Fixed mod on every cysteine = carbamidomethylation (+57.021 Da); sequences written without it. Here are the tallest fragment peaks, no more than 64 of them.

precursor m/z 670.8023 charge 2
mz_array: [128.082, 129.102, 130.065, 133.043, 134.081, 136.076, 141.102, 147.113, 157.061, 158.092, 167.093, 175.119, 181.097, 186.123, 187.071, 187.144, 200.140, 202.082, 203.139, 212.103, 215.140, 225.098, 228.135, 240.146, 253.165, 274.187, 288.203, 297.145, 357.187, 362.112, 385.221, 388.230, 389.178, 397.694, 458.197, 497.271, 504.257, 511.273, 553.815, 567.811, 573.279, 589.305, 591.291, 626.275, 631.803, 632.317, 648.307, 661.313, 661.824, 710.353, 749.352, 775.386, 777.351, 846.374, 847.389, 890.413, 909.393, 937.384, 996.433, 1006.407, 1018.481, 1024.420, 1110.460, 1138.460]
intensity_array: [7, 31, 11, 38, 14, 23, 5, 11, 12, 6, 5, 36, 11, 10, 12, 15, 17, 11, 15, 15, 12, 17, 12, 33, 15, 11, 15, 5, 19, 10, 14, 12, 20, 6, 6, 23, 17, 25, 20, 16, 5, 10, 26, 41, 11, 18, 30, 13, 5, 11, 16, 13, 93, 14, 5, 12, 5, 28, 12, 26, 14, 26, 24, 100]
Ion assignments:
  203.139 y2 +LA
  357.187 b3 +RAE
  504.257 b4 +F
  591.291 b5 +S
  648.307 b6 +G
  777.351 b7 +E
  389.178 b7 2+
  937.384 b8 +C
  1024.420 b9 +S
  1138.460 b10 +N
  626.275 b11 2+ +L
  573.279 b5-H2O
  1006.407 b9-H2O
  909.393 a8
  1110.460 a10
  362.112 CSN internal
  133.043 Imm-C(cam)
ID: RAEFSGECSNLA
Probability: 99%
Runners-up: none
Mods: only the fixed ones | Formula: C54H85N17O21S | Calculated mass: 1339.5827 Da | Mass error: +5.5 ppm | Matched intensity: 45% | Cleavages seen: 9 of 11 | Species: Homo sapiens | Specificity: one end was not made by the enzyme | Residues whose order the peaks leave open: R1-E3

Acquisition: Source species: Homo sapiens. The sample: material: lens fiber cells; extract: urea-insoluble fraction; lens region: inner nucleus. Protease for the digest: trypsin. Acquired on Q Exactive with HCD.